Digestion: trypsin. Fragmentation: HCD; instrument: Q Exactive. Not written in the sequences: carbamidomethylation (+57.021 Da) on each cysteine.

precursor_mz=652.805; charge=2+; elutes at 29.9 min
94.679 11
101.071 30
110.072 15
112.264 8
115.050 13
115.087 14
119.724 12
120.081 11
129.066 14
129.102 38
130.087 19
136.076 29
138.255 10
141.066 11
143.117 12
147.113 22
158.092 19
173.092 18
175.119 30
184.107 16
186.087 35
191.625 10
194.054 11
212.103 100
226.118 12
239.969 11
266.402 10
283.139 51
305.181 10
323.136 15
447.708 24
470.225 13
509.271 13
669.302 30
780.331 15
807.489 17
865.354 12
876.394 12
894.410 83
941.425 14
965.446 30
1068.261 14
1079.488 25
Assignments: {"y1 +K": 147.113, "y3 +SA": 305.181, "y5 +GF": 509.271, "y6 +C": 669.302, "y8 +PQ": 894.410, "y8++": 447.708, "y9 +A": 965.446, "y10 +N": 1079.488, "b2 +GA": 129.066, "b3 +P": 226.118, "y1-H2O": 129.102, "y1-NH3": 130.087, "y7-NH3": 780.331, "y8-H2O": 876.394, "b4-NH3": 323.136, "a2": 101.071, "APN internal": 283.139, "immonium F": 120.081}
Leading candidate: GAPNAPQCGFSAK
Posterior probability: 99%
Molecular formula: C55H85N17O18S | Monoisotopic mass: 1303.5979 Da | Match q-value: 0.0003 | Observed mass: 1303.595 Da | Residues whose order the peaks leave open: G1-A2, P6-Q7, G9-F10, S11-A12